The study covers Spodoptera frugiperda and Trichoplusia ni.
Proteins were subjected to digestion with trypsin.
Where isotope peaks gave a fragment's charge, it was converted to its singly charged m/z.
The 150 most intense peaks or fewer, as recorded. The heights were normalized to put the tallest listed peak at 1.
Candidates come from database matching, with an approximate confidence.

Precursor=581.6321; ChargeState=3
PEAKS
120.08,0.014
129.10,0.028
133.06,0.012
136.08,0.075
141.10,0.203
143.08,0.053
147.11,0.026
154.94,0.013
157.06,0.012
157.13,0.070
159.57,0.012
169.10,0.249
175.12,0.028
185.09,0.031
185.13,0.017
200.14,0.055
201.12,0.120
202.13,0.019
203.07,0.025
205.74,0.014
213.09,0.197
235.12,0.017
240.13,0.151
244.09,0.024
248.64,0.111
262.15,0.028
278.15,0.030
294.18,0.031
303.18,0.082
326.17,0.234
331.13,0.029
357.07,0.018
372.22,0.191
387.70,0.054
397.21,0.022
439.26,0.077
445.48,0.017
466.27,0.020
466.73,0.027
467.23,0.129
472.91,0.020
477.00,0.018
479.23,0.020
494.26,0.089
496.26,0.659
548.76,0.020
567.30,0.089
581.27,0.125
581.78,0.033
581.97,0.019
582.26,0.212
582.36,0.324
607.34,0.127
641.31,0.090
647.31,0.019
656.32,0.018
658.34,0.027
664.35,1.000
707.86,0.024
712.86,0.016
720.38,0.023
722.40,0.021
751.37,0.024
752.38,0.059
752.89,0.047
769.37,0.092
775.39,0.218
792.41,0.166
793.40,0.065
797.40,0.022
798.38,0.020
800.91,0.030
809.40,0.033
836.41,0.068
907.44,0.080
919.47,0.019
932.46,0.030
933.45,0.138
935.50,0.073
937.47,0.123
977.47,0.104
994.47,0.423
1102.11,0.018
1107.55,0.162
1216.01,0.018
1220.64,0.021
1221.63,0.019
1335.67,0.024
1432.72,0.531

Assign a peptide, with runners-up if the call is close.
AAPAPDLLSDQPAPHSR
How sure: 99%
Could also be: none close

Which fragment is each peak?
664.35 y6; 496.26 y4; 1432.72 y13; 994.47 y9; 169.10 int AP; 326.17 int PDL; 775.39 y7-NH3; 141.10 int AP-CO; 213.09 int PD; 792.41 y7; 1107.55 y10; 240.13 b3; 607.34 int PAPDLL; 201.12 int LS; 248.64 y4²⁺; 641.31 int PDLLSD; 567.30 y5; 494.26 int PAPDL; 907.44 y8; 439.26 int PDLL; 752.38 y14²⁺; 387.70 y7-H2O²⁺; 143.08 b2; 185.09 int PD-CO; 800.91 y15²⁺; 331.13 int SDQ; 175.12 y1; 262.15 y2; 203.07 int SD; 707.86 y13-H2O²⁺; 244.09 int DQ; 1335.67 y12; 397.21 int APDL; 1220.64 y11; 202.13 int LS 13C; 235.12 int PH

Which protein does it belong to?
Microtubule-associated protein 1A-like (LOC113508695, A0A7E5X2Y6, Trichoplusia ni), residues 1380 to 1396.

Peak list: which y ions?
y1, y2, y4, y5, y6, y7, y8, y9, y10, y11, y12, y13, y14 and y15.

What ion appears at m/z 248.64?
For m/z 248.64, the assignment is y4²⁺: the last 4 residues (PHSR), charge 2+.